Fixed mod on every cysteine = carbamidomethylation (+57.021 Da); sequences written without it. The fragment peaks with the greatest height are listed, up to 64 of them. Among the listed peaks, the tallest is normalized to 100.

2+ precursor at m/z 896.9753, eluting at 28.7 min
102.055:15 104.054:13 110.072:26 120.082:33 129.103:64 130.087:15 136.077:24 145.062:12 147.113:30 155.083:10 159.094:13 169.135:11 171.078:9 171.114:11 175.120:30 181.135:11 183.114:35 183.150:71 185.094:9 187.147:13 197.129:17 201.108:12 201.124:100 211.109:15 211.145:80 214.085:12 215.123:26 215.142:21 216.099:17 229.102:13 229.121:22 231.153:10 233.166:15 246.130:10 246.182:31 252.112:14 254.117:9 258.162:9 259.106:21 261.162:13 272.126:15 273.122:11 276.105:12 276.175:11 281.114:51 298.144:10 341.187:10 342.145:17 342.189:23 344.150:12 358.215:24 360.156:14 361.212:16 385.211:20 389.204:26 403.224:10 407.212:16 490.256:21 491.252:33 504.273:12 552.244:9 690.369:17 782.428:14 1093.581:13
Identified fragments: 147.113 y(1) +K | 246.182 y(2) +V | 361.212 y(3) +D | 490.256 y(4) +E | 690.369 y(6) +TV | 229.121 b(2) +EV | 129.103 y(1)-H2O | 130.087 y(1)-NH3 | 211.109 b(2)-H2O | 298.144 b(3)-H2O | 102.055 a(1) | 201.124 a(2) | 259.106 internal-SGN | 273.122 internal-GNT | 344.150 internal-VED | 360.156 internal-SGNT | 403.224 internal-TLTS
Best hit: EVSGNTLTSTITVEDVK [very likely]
Calculated mass: 1791.9102 Da | Precursor mass error: +14.4 ppm | Bond coverage: 6 of 16 | Measured neutral mass: 1791.936 Da | Order not fixed by the main ion series: E1-V2, S3-I11, T12-V13

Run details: The study's record names Rattus norvegicus and Clonorchis sinensis. Sample details: time: adult stage. Proteins were cut into peptides with trypsin. MS instrument: LTQ Orbitrap Elite.